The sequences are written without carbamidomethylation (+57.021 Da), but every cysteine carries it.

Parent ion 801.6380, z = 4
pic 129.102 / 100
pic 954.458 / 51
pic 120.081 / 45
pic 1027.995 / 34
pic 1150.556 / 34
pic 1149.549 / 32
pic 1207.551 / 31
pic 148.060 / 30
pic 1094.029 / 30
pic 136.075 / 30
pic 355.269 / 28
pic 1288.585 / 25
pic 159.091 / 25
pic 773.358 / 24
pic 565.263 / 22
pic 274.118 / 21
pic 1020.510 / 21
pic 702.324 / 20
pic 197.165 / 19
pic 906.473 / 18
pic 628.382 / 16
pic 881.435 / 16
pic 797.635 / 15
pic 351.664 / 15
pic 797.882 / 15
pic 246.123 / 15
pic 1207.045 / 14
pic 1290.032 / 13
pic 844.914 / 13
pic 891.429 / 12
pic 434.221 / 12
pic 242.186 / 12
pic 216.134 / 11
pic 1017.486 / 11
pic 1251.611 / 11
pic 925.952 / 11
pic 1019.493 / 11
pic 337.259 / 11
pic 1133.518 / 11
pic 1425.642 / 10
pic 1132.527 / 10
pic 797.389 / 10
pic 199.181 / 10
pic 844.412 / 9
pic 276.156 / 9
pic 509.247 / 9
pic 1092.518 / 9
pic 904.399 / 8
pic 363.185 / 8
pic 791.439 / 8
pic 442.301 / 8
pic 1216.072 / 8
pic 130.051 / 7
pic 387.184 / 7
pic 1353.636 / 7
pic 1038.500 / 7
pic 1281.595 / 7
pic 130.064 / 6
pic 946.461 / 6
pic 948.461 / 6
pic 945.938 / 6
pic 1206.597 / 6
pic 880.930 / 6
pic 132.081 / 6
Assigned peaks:
120.081,imm. F
130.051,y1-H2O
136.075,imm. Y
148.060,y1
159.091,imm. W
216.134,internal SK
242.186,b2
246.123,internal SW-CO
274.118,internal SW
276.156,y2
337.259,b3-H2O
351.664,y6²⁺
355.269,b3
363.185,y3
387.184,y7²⁺
434.221,y4
442.301,b4
509.247,y9²⁺
565.263,y5
628.382,b5
702.324,y6
773.358,y7
791.439,b6
797.389,precursor-NH3⁴⁺
797.635,precursor-NH3⁴⁺ iso1
797.882,precursor-NH3⁴⁺ iso2
844.412,y15²⁺
844.914,y15²⁺ iso1
904.399,y8
906.473,b7
925.952,y16²⁺
945.938,y17-NH3²⁺
954.458,y17²⁺
1017.486,y9
1019.493,b26³⁺
1020.510,b8
1027.995,y18²⁺
1092.518,y19²⁺
1094.029,b18²⁺
1132.527,y10
1149.549,b9
1150.556,b19²⁺
1207.045,y21²⁺
1207.551,y21²⁺ iso1
1216.072,b20²⁺
1251.611,b21²⁺
1288.585,y22²⁺
1353.636,b11
Putative IDs:
* KLISWYDNEFGYSNRVVDLMAHMASKE, probability 99%
Mods: none
Mass error: +0.4 ppm
Intensity explained: 78%
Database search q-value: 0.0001
Protein: Glyceraldehyde-3-phosphate dehydrogenase (GAPDH, P04406)
Species: Homo sapiens
Order not shown by the fragments: K1-L2, S13-V17

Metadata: The material is from Homo sapiens. Protease for the digest: Lys-N. Instrument = Orbitrap Eclipse; fragmentation = HCD.